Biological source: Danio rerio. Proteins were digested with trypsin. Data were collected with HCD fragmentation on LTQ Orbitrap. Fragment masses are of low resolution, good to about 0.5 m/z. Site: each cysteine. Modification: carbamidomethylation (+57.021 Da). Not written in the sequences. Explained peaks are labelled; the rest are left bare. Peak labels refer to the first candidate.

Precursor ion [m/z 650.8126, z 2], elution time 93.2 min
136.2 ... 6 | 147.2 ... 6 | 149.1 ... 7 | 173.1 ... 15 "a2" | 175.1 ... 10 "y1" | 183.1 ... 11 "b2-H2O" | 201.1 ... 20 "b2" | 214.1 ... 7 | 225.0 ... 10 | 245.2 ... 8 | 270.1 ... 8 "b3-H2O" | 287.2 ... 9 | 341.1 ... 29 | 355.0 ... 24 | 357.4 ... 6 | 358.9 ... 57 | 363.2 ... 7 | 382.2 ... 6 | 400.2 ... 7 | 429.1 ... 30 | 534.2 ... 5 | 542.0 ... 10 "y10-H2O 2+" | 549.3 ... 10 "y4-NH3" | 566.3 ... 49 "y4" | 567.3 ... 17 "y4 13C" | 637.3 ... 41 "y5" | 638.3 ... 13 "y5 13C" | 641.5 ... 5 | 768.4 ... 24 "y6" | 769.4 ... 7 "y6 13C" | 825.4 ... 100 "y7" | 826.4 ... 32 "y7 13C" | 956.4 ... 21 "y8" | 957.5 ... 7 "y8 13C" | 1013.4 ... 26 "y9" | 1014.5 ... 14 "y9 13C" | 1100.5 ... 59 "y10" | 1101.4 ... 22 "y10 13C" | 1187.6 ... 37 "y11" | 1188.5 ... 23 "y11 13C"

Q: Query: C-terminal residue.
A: Arginine, R.

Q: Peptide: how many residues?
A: It has 12 residues.

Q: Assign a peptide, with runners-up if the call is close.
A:
#1 ISSGMGMAPFFR (near certain, 99%)

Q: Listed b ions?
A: b2.

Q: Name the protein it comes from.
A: Crystallin, beta A1, like 1 (cryba1l1, A0A8M1N5I8), residues 14 to 25.

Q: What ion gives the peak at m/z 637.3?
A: Peak at m/z 637.3, assigned y5: the last 5 residues (APFFR), charge 1+.